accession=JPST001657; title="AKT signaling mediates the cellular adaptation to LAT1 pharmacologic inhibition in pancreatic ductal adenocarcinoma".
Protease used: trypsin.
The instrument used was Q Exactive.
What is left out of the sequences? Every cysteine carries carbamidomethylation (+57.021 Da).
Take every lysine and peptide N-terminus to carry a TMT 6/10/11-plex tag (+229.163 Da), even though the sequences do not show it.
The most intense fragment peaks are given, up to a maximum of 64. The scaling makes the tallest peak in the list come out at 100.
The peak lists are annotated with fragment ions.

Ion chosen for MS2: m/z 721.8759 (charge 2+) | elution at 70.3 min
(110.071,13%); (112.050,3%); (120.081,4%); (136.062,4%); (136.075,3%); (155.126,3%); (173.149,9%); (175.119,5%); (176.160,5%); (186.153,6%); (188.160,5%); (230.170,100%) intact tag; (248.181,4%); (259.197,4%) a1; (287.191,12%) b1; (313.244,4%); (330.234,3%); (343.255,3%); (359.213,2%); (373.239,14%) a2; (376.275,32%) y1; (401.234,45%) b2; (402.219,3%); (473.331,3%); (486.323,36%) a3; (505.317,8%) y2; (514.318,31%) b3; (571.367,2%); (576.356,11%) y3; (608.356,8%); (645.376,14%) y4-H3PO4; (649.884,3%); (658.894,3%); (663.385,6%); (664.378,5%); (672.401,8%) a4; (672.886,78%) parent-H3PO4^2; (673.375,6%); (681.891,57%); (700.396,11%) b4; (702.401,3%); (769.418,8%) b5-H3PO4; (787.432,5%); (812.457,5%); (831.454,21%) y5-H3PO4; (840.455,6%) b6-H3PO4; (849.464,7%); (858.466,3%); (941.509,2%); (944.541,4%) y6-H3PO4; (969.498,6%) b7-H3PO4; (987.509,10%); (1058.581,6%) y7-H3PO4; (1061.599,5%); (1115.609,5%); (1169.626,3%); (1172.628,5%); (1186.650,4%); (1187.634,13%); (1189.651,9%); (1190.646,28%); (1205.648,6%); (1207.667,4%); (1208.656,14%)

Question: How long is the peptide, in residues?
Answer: Its length is 8 residues.

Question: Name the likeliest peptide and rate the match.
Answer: GNIWS[+79.9663]AEK - 99%

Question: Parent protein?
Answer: Anillin (ANLN, Q9NQW6), residues 445 to 452.

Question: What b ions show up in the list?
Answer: b1, b2, b3 and b4.

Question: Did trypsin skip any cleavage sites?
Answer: No.